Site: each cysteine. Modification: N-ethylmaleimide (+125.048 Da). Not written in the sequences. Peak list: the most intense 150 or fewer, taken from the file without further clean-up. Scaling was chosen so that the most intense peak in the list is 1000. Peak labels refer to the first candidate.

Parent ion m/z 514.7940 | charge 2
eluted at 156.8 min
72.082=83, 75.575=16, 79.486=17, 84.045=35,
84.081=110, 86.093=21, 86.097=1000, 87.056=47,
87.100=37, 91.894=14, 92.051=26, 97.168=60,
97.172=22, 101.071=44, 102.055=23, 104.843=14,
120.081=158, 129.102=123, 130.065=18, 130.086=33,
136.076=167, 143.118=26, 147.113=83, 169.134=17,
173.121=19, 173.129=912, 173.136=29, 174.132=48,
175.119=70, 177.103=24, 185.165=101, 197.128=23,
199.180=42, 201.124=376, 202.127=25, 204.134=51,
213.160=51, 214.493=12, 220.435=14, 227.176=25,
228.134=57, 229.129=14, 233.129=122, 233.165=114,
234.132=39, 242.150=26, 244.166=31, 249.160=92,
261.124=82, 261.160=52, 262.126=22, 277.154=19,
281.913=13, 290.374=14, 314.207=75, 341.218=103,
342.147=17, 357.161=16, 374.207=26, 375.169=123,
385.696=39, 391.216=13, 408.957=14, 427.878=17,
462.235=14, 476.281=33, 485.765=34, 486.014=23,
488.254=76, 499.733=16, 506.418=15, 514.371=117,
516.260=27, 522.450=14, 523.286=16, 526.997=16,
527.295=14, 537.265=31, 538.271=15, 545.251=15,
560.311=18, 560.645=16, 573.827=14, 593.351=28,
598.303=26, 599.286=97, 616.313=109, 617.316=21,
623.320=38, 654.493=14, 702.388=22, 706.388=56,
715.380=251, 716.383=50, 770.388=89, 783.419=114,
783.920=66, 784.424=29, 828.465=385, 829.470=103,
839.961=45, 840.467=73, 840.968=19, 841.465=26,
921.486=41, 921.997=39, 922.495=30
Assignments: 72.082 (imm. V) | 84.045 (imm. Q-17) | 84.081 (imm. K-17) | 86.097 (imm. L/I) | 87.100 (imm. L/I isotope) | 101.071 (imm. Q) | 129.102 (y1-18) | 130.086 (y1-17) | 147.113 (y1) | 173.129 (a2) | 174.132 (a2 isotope) | 185.165 (int(LV-28)) | 199.180 (int(LL-28)) | 201.124 (b2) | 202.127 (b2 isotope) | 213.160 (int(LV)) | 227.176 (int(LL)) | 228.134 (int(VQ)) | 242.150 (int(QL)) | 314.207 (b3) | 341.218 (int(LVQ)) | 342.147 (int(LC)) | 357.161 (y2-18) | 375.169 (y2) | 488.254 (y3) | 598.303 (y4-18) | 599.286 (y4-17) | 616.313 (y4) | 617.316 (y4 isotope) | 715.380 (y5) | 716.383 (y5 isotope) | 828.465 (y6) | 829.470 (y6 isotope)
Putative IDs:
1) SLLVQLCK (near certain, 99%)
Modifications: only the fixed ones | Share of listed intensity explained: 63% | Neutral mass: 1027.573 Da | Stretches of unproven order: S1-L2

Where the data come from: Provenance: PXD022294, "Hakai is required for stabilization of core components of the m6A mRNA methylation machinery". The biological material was derived from Drosophila melanogaster. The protease here was trypsin. Which instrument and fragmentation? Q Exactive Plus and HCD.